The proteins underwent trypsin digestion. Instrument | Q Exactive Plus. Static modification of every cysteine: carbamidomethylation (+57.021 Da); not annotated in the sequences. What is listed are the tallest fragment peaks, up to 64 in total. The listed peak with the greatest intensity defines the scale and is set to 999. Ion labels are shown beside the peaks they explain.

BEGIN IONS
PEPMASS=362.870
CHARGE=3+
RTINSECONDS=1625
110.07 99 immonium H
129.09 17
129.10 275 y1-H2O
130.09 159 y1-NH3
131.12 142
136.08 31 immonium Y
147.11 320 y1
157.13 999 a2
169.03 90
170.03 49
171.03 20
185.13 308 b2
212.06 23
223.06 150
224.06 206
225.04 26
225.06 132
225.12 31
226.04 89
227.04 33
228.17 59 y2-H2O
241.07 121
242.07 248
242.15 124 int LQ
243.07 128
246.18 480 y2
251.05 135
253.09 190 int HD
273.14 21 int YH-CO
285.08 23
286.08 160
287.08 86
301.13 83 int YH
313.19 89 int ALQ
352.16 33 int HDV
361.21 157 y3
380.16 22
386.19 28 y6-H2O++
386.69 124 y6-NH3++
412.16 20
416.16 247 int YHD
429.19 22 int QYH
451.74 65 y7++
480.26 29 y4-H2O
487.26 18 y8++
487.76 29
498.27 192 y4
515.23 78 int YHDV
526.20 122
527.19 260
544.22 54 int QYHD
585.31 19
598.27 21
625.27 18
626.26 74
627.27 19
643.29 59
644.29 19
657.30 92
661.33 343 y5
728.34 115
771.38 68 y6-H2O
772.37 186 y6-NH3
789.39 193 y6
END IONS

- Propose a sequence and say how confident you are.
  IALQYHDVK, 0.99

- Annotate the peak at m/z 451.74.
  The m/z 451.74 peak is y7++, meaning the last 7 residues (LQYHDVK), charge 2+.

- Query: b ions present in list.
  b2.

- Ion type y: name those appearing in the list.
  y1, y2, y3, y4, y5, y6, y7 and y8.